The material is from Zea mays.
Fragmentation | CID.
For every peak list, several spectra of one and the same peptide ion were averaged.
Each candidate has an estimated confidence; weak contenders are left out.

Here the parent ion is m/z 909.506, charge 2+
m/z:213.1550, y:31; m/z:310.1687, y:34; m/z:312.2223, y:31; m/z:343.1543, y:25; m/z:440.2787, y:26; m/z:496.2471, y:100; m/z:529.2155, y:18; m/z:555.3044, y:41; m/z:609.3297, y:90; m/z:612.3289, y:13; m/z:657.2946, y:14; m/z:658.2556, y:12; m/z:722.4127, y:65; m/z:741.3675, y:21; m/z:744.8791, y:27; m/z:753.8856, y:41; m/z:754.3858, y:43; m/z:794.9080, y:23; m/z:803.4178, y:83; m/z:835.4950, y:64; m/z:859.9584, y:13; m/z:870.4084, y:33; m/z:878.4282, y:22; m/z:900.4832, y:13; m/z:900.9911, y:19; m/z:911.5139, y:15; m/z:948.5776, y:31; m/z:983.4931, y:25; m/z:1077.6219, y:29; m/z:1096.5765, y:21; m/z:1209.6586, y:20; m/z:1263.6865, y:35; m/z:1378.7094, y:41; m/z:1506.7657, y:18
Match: VIVQDGEEILLLWYK - very high, 99%
Modified residues: none | Formula: C87H136N18O24 | Intensity explained: 93% | Bonds covered: 13 of 14
Explained peaks: 213.1550 (b2), 310.1687 (y2), 312.2223 (b3), 343.1543 (internal VQD), 440.2787 (b4), 496.2471 (y3), 555.3044 (b5), 609.3297 (y4), 612.3289 (b6), 722.4127 (y5), 741.3675 (b7), 744.8791 (y12-H2O^2+), 753.8856 (y12^2+), 754.3858 (y12^2+ isotope), 794.9080 (y13-NH3^2+), 803.4178 (y13^2+), 835.4950 (y6), 859.9584 (y14^2+), 870.4084 (b8), 900.4832 (precursor-H2O^2+), 900.9911 (precursor-NH3^2+), 948.5776 (y7), 983.4931 (b9), 1077.6219 (y8), 1096.5765 (b10), 1209.6586 (b11), 1263.6865 (y10), 1378.7094 (y11), 1506.7657 (y12)